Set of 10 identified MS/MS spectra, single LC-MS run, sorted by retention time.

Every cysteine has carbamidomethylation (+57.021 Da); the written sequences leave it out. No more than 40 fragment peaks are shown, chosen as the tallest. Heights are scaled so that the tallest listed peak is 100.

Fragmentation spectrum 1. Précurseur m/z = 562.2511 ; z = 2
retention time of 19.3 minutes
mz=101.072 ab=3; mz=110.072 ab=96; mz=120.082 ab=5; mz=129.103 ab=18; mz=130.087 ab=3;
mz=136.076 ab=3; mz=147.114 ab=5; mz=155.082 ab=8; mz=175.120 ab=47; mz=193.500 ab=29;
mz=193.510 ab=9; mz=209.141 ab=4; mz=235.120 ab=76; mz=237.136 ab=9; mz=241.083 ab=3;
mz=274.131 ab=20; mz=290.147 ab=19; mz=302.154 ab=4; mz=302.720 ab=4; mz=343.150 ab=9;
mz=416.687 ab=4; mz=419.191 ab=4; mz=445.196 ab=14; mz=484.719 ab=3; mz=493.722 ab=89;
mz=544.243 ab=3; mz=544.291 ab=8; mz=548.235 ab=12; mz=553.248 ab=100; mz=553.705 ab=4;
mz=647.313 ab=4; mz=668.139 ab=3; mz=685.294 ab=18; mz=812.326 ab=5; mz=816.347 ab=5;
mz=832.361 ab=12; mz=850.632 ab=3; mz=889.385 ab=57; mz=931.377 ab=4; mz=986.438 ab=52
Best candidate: HPGFHQ(deam)EDR
Estimated confidence: 99%
Mods: deamidation on Q6; Observed mass: 1122.488 Da
Fragment assignments: 175.120: y1; 290.147: y2; 419.191: y3; 548.235: y4; 685.294: y5; 343.150: y5 2+; 832.361: y6; 416.687: y6 2+; 889.385: y7; 445.196: y7 2+; 986.438: y8; 493.722: y8 2+; 235.120: b2; 484.719: y8-H2O 2+; 274.131: b3-H2O; 816.347: b7-H2O; 931.377: b8-H2O; 553.248: p-H2O 2+; 155.082: internal PG; 110.072: Imm-H; 120.082: Imm-F

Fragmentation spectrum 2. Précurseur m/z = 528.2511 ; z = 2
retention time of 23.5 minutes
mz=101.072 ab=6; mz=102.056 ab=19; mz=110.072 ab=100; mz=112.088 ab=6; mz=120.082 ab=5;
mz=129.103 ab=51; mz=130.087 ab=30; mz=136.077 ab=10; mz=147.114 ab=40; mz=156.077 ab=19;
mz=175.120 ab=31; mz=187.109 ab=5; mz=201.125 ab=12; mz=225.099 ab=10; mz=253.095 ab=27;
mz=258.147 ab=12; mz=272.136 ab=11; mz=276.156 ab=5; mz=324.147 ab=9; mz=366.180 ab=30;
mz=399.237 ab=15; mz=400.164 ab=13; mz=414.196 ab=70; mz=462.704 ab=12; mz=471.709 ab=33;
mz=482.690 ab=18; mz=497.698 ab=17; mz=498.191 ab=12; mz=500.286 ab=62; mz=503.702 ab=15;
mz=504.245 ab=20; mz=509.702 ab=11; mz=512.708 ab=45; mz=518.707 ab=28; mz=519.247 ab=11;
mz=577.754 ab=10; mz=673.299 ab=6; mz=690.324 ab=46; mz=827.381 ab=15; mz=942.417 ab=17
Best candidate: IDHWNNEK
Estimated confidence: 99%
Mods: none; Observed mass: 1054.488 Da
Fragment assignments: 147.114: y1; 276.156: y2; 504.245: y4; 690.324: y5; 827.381: y6; 414.196: y6 2+; 942.417: y7; 471.709: y7 2+; 366.180: b3; 129.103: y1-H2O; 130.087: y1-NH3; 258.147: y2-H2O; 673.299: y5-NH3; 462.704: y7-H2O 2+; 201.125: a2; 519.247: p-H2O 2+; 225.099: internal DH-CO; 253.095: internal DH; 324.147: internal HW; 102.056: Imm-E; 110.072: Imm-H

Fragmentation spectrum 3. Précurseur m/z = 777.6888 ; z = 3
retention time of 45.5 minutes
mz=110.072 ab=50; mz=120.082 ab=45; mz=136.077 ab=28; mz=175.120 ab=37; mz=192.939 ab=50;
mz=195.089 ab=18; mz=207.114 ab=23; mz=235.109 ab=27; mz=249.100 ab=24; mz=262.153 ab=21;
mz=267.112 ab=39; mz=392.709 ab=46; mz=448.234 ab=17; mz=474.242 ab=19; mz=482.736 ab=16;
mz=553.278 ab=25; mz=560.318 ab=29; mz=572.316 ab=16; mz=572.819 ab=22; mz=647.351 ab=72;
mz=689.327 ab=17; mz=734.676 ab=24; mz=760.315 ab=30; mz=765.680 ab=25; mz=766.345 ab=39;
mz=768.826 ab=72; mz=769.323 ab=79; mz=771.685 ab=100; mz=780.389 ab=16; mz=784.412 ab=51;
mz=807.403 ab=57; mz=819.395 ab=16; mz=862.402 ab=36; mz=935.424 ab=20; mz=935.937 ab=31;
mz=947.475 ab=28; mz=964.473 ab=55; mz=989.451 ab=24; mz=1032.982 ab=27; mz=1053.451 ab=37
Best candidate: EHGHFSSLSQ(deam)DSAYHSGIQSR
Estimated confidence: 99%
Mods: deamidation on Q10; Observed mass: 2330.045 Da
Fragment assignments: 175.120: y1; 262.153: y2; 560.318: y5; 647.351: y6; 784.412: y7; 392.709: y7 2+; 947.475: y8; 474.242: y8 2+; 553.278: y10 2+; 862.402: y16 2+; 935.937: y17 2+; 1032.982: y19 2+; 734.676: y20 3+; 267.112: b2; 249.100: b2-H2O; 771.685: p-H2O 3+; 195.089: internal HG; 207.114: internal FS-CO; 235.109: internal FS; 110.072: Imm-H; 120.082: Imm-F; 136.077: Imm-Y

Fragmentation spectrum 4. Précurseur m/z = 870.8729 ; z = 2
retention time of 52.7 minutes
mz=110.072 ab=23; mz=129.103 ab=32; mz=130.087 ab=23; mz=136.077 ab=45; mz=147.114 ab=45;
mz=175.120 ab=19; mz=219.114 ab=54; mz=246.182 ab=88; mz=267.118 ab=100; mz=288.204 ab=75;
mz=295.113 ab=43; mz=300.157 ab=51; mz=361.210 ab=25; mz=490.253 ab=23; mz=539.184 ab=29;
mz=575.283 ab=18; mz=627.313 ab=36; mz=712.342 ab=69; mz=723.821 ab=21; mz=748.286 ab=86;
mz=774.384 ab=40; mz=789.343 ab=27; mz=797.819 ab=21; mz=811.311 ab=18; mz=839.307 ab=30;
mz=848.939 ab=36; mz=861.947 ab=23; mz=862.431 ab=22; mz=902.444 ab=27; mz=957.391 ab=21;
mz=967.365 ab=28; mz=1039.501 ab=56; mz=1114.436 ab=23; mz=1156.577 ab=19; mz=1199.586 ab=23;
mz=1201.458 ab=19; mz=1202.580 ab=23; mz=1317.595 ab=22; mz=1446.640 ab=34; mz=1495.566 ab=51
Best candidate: YMEDYHQFHEDVK
Estimated confidence: 99%
Mods: none; Observed mass: 1739.731 Da
Fragment assignments: 147.114: y1; 246.182: y2; 361.210: y3; 490.253: y4; 627.313: y5; 774.384: y6; 902.444: y7; 1039.501: y8; 1317.595: y10; 1446.640: y11; 723.821: y11 2+; 789.343: y12 2+; 295.113: b2; 539.184: b4; 839.307: b6; 967.365: b7; 1114.436: b8; 1495.566: b11; 748.286: b11 2+; 797.819: b12 2+; 129.103: y1-H2O; 130.087: y1-NH3; 267.118: a2; 811.311: a6; 110.072: Imm-H; 136.077: Imm-Y

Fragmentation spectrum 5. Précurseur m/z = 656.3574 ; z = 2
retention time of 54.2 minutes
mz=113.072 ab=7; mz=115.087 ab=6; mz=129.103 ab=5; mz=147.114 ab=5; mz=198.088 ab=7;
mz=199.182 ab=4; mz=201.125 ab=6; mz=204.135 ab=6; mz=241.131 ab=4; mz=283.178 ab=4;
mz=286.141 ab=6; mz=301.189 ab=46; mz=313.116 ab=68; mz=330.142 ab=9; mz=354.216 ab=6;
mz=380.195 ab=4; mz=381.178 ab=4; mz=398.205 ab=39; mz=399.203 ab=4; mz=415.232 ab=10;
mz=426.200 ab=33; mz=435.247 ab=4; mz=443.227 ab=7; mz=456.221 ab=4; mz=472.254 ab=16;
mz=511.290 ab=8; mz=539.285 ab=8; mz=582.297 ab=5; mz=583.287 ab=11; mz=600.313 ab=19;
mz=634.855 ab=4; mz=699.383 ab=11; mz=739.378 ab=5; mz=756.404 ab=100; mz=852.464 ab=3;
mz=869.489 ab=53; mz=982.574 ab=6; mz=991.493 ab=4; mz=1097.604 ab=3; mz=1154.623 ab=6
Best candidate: R(cit)GDIIGVQGNPGK
Estimated confidence: 99%
Mods: citrullination on R1; Observed mass: 1310.700 Da
Fragment assignments: 147.114: y1; 204.135: y2; 301.189: y3; 415.232: y4; 472.254: y5; 600.313: y6; 699.383: y7; 756.404: y8; 869.489: y9; 435.247: y9 2+; 982.574: y10; 1097.604: y11; 1154.623: y12; 330.142: b3; 443.227: b4; 129.103: y1-H2O; 283.178: y3-H2O; 398.205: y4-NH3; 583.287: y6-NH3; 739.378: y8-NH3; 852.464: y9-NH3; 198.088: b2-NH3; 313.116: b3-NH3; 426.200: b4-NH3; 539.285: b5-NH3; 286.141: internal GDI; 399.203: internal VQGN

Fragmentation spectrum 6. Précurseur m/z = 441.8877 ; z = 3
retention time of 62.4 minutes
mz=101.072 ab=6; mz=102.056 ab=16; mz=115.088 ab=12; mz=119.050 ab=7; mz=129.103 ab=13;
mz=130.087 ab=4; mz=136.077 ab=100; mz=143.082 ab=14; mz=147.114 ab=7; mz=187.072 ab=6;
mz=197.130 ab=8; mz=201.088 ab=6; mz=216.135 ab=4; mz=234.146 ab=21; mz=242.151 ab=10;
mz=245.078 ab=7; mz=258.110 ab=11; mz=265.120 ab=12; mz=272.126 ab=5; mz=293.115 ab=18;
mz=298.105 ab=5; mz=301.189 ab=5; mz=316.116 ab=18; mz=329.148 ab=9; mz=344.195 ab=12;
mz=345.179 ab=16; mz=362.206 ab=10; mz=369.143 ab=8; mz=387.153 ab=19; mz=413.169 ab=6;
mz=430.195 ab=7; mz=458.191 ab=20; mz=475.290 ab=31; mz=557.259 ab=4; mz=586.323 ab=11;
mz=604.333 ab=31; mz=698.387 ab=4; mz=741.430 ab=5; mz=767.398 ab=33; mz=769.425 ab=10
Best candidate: AAEDAVYELQSK
Estimated confidence: 99%
Mods: none; Observed mass: 1322.641 Da
Fragment assignments: 147.114: y1; 234.146: y2; 362.206: y3; 475.290: y4; 604.333: y5; 767.398: y6; 143.082: b2; 272.126: b3; 387.153: b4; 458.191: b5; 557.259: b6; 129.103: y1-H2O; 130.087: y1-NH3; 216.135: y2-H2O; 344.195: y3-H2O; 345.179: y3-NH3; 586.323: y5-H2O; 369.143: b4-H2O; 115.088: a2; 430.195: a5; 187.072: internal DA; 201.088: internal AE; 242.151: internal LQ; 245.078: internal ED; 265.120: internal YE-CO; 293.115: internal YE; 298.105: internal AED-H2O; 316.116: internal AED; 101.072: Imm-Q; 102.056: Imm-E; 136.077: Imm-Y

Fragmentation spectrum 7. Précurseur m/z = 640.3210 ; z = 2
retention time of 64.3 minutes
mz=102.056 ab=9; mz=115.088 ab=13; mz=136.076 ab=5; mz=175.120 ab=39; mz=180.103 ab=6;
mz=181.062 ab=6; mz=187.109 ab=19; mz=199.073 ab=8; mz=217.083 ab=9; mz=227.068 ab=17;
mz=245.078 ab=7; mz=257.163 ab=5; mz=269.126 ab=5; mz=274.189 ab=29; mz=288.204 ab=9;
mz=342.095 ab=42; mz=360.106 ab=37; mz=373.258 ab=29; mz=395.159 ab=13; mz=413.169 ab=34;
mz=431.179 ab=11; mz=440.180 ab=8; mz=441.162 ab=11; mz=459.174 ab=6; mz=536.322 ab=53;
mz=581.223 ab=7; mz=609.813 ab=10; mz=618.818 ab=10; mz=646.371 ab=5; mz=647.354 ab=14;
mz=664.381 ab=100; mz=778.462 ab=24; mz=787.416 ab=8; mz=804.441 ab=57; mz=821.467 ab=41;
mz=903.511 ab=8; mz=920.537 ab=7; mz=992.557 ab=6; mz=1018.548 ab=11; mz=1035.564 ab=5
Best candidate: EDDVR(cit)QYVVR
Estimated confidence: 99%
Mods: citrullination on R5; Observed mass: 1278.627 Da
Fragment assignments: 175.120: y1; 274.189: y2; 373.258: y3; 536.322: y4; 664.381: y5; 821.467: y6; 920.537: y7; 1035.564: y8; 245.078: b2; 360.106: b3; 459.174: b4; 257.163: y2-NH3; 647.354: y5-NH3; 804.441: y6-NH3; 903.511: y7-NH3; 227.068: b2-H2O; 342.095: b3-H2O; 441.162: b4-H2O; 102.056: a1; 217.083: a2; 431.179: a4; 136.076: Imm-Y

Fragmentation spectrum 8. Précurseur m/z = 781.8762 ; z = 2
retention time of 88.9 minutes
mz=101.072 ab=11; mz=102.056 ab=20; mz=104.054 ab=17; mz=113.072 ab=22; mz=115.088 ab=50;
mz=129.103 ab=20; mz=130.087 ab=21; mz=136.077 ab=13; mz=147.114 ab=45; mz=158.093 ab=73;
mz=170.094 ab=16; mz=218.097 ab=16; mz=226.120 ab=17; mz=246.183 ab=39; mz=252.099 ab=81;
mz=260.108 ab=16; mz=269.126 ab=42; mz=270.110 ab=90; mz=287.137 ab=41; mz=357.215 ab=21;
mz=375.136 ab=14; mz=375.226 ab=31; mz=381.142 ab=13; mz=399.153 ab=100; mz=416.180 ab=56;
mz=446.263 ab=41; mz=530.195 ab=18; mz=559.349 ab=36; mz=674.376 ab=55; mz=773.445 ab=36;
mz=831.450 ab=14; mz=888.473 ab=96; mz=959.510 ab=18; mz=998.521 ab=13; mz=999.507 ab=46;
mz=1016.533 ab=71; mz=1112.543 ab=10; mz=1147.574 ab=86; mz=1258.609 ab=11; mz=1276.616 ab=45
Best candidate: (carb)-SREMQDVDLAEVK
Estimated confidence: 90%
Mods: carbamylation on the N-terminus; Observed mass: 1561.738 Da
Fragment assignments: 147.114: y1; 246.183: y2; 375.226: y3; 446.263: y4; 559.349: y5; 674.376: y6; 773.445: y7; 888.473: y8; 1016.533: y9; 1147.574: y10; 1276.616: y11; 129.103: y1-H2O; 130.087: y1-NH3; 357.215: y3-H2O; 998.521: y9-H2O; 999.507: y9-NH3; 1258.609: y11-H2O; 260.108: internal MQ; 375.136: internal MQD; 101.072: Imm-Q; 102.056: Imm-E; 104.054: Imm-M

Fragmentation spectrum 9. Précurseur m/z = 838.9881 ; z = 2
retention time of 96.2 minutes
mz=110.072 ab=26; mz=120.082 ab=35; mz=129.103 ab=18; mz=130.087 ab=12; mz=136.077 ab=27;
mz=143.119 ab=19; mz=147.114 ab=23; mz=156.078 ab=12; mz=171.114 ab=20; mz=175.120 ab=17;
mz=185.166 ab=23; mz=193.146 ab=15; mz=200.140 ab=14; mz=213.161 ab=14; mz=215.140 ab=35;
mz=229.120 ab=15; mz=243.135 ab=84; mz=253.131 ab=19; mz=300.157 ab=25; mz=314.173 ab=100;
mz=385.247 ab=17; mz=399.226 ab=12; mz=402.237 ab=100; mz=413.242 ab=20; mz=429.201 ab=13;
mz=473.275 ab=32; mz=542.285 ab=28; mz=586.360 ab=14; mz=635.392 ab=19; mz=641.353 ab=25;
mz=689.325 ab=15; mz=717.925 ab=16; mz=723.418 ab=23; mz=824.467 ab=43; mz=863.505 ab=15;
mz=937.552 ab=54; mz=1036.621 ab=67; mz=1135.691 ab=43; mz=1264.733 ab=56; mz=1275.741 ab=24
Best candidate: LQ(deam)AVEVVITHLAPGTK
Estimated confidence: 99%
Mods: deamidation on Q2; Observed mass: 1675.962 Da
Fragment assignments: 147.114: y1; 402.237: y4; 473.275: y5; 586.360: y6; 723.418: y7; 824.467: y8; 937.552: y9; 1036.621: y10; 1135.691: y11; 1264.733: y12; 717.925: y14 2+; 243.135: b2; 314.173: b3; 413.242: b4; 542.285: b5; 641.353: b6; 1275.741: b12; 129.103: y1-H2O; 130.087: y1-NH3; 215.140: a2; 385.247: a4; 143.119: internal AV-CO; 171.114: internal AV; 185.166: internal VI-CO; 213.161: internal VI; 229.120: internal VE; 300.157: internal Q(deam)AV; 399.226: internal AVEV; 429.201: internal Q(deam)AVE; 110.072: Imm-H

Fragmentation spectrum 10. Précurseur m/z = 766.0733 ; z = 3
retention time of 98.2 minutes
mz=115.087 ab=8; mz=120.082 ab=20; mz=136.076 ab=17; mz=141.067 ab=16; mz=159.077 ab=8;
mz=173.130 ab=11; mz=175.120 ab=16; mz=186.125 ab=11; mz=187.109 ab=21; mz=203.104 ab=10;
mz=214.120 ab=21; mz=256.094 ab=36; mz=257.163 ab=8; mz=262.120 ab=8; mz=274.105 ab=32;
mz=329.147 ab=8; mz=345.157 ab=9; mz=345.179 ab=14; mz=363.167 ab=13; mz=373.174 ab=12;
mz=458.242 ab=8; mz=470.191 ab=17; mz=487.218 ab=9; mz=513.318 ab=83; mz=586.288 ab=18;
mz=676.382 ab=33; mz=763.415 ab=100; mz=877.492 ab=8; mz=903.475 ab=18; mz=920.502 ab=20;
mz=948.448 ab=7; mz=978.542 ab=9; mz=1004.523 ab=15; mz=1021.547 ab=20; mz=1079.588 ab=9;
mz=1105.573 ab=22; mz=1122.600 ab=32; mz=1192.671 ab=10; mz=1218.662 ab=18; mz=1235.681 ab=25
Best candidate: GTDVNVFNTILTTR(cit)SYPQLR
Estimated confidence: 99%
Mods: citrullination on R14; Observed mass: 2295.198 Da
Fragment assignments: 175.120: y1; 513.318: y4; 257.163: y4 2+; 676.382: y5; 763.415: y6; 920.502: y7; 1021.547: y8; 1122.600: y9; 1235.681: y10; 159.077: b2; 274.105: b3; 373.174: b4; 487.218: b5; 586.288: b6; 948.448: b9; 903.475: y7-NH3; 1004.523: y8-NH3; 1105.573: y9-NH3; 1218.662: y10-NH3; 141.067: b2-H2O; 256.094: b3-H2O; 470.191: b5-NH3; 345.179: a4; 186.125: internal VN-CO; 203.104: internal TT; 214.120: internal VN; 262.120: internal FN; 329.147: internal DVN; 345.157: internal FNT-H2O; 363.167: internal FNT; 120.082: Imm-F; 136.076: Imm-Y

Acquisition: The sample under study is from Homo sapiens. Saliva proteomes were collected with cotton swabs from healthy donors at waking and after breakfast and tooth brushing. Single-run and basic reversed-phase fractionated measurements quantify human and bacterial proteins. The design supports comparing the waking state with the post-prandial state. Swab saliva lysed in SDC buffer, digested with trypsin/LysC, cleaned on SDB-RPS StageTips; optional basic reversed-phase fractionation into 8 fractions; 100-min gradient, EASY-nLC 1000, Q Exactive HF. Conditions of this sample: material: saliva; clinical group: healthy; fraction: 1. The proteins had been digested by trypsin. The data were collected using HCD fragmentation.